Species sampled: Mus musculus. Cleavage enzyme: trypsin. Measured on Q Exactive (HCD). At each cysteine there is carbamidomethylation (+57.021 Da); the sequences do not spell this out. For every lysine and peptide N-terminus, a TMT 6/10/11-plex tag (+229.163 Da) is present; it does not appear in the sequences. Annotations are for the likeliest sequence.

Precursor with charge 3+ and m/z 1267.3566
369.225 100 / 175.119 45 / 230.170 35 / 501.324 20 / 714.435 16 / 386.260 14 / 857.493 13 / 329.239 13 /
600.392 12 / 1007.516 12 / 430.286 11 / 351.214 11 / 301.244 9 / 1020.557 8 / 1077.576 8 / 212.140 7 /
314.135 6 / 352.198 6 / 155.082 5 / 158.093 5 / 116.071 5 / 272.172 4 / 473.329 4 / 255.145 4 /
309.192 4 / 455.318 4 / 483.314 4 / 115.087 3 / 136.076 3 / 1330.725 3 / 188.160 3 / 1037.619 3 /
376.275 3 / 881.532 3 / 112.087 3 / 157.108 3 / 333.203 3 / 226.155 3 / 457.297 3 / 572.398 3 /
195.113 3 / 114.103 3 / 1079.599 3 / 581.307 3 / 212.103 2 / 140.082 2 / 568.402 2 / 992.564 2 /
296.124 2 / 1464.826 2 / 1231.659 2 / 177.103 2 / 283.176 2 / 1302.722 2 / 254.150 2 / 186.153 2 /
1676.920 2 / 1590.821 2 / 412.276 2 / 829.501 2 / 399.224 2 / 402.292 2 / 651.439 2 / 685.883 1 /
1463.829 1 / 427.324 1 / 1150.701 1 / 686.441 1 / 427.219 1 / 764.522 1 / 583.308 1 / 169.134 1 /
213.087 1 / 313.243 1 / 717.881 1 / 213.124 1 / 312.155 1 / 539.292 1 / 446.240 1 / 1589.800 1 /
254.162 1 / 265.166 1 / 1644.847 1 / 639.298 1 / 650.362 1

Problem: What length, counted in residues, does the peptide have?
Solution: 32 residues in total.

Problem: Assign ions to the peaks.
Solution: 112.087 -> imm R-NH3 | 136.076 -> imm Y | 155.082 -> internal GP | 157.108 -> y1-H2O+ | 158.093 -> y1-NH3+ | 175.119 -> y1+ | 195.113 -> internal PP | 212.103 -> internal GPG | 213.087 -> internal DP | 230.170 -> whole tag | 254.150 -> internal PGV | 254.162 -> y2-H2O+ | 255.145 -> y2-NH3+ | 272.172 -> y2+ | 296.124 -> internal PTD-H2O | 301.244 -> a1+ | 314.135 -> internal PTD | 329.239 -> b1+ | 351.214 -> y3-H2O+ | 352.198 -> y3-NH3+ | 369.225 -> y3+ | 402.292 -> a2+ | 412.276 -> b2-H2O+ | 427.219 -> internal PTDI | 427.324 -> internal PK-CO | 430.286 -> b2+ | 455.318 -> internal PK | 473.329 -> a3+ | 483.314 -> b3-H2O+ | 501.324 -> b3+ | 568.402 -> internal IPK | 572.398 -> a4+ | 581.307 -> y5+ | 583.308 -> internal PVLASD | 600.392 -> b4+ | 639.298 -> internal PLSEPD | 651.439 -> internal PKPV | 686.441 -> a5+ | 714.435 -> b5+ | 764.522 -> internal PKPVL | 829.501 -> a6+ | 857.493 -> b6+ | 881.532 -> internal PTDIPK | 992.564 -> a7+ | 1007.516 -> y9+ | 1020.557 -> b7+ | 1077.576 -> b8+ | 1231.659 -> b10+ | 1302.722 -> a11+ | 1330.725 -> b11+

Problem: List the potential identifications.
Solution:
1. VTAVNE(+14.02)YGPGVPTDIPKPVLASDPLSEPDPPR [90%]